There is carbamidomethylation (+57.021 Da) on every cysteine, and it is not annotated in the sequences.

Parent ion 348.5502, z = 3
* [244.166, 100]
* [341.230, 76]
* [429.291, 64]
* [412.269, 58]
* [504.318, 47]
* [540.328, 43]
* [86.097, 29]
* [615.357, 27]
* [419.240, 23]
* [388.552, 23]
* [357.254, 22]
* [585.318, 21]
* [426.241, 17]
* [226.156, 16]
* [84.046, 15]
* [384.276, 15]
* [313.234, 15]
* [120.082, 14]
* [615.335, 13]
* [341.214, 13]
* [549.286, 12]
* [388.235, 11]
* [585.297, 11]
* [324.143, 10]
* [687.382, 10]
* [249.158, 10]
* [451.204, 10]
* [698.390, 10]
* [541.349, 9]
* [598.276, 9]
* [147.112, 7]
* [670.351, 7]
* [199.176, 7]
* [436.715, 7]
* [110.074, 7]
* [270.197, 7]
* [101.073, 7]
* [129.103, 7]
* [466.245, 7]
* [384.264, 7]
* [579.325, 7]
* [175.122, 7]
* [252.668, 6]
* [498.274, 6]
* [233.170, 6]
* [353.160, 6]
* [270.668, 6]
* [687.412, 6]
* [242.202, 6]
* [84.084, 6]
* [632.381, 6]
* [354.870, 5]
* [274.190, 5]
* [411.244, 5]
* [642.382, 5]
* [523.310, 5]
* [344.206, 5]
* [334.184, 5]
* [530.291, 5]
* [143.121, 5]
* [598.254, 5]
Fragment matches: 147.112 -> y1, 244.166 -> y2, 357.254 -> y3, 504.318 -> y4, 632.381 -> y5, 270.197 -> b2, 341.230 -> b3, 412.269 -> b4, 540.328 -> b5, 270.668 -> b5++, 687.382 -> b6, 344.206 -> b6++, 129.103 -> y1-H2O, 226.156 -> y2-H2O, 615.357 -> y5-NH3, 242.202 -> a2, 313.234 -> a3, 384.276 -> a4, 84.046 -> imm(Q-NH3), 86.097 -> imm(L/I), 101.073 -> imm(Q), 120.082 -> imm(F)
Candidate: RLAAQFIPK, probability 0.99
Calculated monoisotopic mass: 1042.6287 Da
Bonds covered: 7 of 8
From protein: Apoptosis inhibitor 5 (API5, Q9BZZ5)

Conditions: Sample origin: Homo sapiens. The enzyme used for digestion was trypsin. The experiment used TripleTOF 5600 as its mass spectrometer.